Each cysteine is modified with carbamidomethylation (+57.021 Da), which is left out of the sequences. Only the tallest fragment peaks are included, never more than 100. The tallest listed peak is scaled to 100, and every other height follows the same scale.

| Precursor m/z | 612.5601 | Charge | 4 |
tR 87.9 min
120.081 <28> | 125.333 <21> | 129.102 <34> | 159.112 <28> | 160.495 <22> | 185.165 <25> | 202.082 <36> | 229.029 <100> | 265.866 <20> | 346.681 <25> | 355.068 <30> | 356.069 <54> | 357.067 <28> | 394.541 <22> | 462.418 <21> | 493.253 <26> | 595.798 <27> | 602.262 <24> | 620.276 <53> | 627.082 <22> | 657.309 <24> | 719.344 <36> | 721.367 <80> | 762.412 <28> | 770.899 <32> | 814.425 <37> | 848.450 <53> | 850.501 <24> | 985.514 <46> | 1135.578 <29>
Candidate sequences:
- FRNDSVTSVDDLLHSLSVSGGGGK | 0.90
Modified residues: none
Molecular formula: C103H167N31O38
Calculated mass: 2446.2088 Da
Precursor mass error: +1.0 ppm
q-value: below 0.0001
From protein: SHC-transforming protein 3 (SHC3, Q92529)
Organism: Homo sapiens
Stretches of unproven order: F1-S5, D10-L13, S15-K24
Marked peaks: 848.450 y10, 985.514 y11, 493.253 y11++, 721.367 y15++, 770.899 y16++, 814.425 y17++, 620.276 b5, 719.344 b6, 129.102 y1-H2O, 602.262 b5-H2O, 202.082 internal SGG, 120.081 Imm-F

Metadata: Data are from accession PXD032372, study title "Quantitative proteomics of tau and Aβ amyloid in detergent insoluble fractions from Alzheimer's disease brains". Sampled organism(s): Homo sapiens. Sample conditions: material: frontal cortex; clinical group: Alzheimer's disease. The proteins underwent trypsin digestion. The mass spectrometer used was Orbitrap Eclipse, with HCD as the fragmentation method.